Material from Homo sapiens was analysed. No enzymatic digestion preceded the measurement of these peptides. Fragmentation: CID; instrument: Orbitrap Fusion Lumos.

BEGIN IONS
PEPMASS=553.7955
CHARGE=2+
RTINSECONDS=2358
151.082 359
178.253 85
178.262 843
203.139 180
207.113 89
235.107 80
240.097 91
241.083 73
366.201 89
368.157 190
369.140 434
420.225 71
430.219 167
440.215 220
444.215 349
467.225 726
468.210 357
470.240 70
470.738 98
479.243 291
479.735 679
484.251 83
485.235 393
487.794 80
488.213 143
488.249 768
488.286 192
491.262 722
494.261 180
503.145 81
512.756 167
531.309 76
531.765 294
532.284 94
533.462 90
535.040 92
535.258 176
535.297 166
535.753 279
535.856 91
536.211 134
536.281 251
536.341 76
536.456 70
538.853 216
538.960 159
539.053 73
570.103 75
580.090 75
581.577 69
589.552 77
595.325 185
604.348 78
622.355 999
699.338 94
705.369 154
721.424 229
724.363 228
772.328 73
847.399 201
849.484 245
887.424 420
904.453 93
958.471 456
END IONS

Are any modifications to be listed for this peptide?
No.

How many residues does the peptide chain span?
Residues: 9.

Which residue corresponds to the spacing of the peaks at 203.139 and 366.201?
The match is tyrosine (Y): gap 163.062, residue mass 163.063.

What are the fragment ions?
203.139: y2 | 207.113: int(YA-CO) | 235.107: int(YA) | 240.097: b2-H2O | 241.083: b2-NH3 | 366.201: y3 | 368.157: b3-H2O | 369.140: b3-NH3 | 420.225: int(KQY) | 444.215: b7-NH3++ | 467.225: b4-H2O | 468.210: b4-NH3 | 479.243: b8-H2O++ | 479.735: b8-NH3++ | 485.235: b4 | 488.249: b8++ | 491.262: int(KQYA) | 494.261: y4 | 595.325: b5-H2O | 622.355: y5 | 721.424: y6 | 724.363: b6-NH3 | 849.484: y7 | 887.424: b7-NH3 | 904.453: b7 | 958.471: b8-NH3

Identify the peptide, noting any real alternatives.
QEQVKQYAL
Match confidence: very high

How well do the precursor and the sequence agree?
Referenced to the computed m/z of 553.7957, the error is -0.3 ppm.

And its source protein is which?
Thyroid receptor-interacting protein 11 (TRIP11, Q15643), residues 1663 to 1671.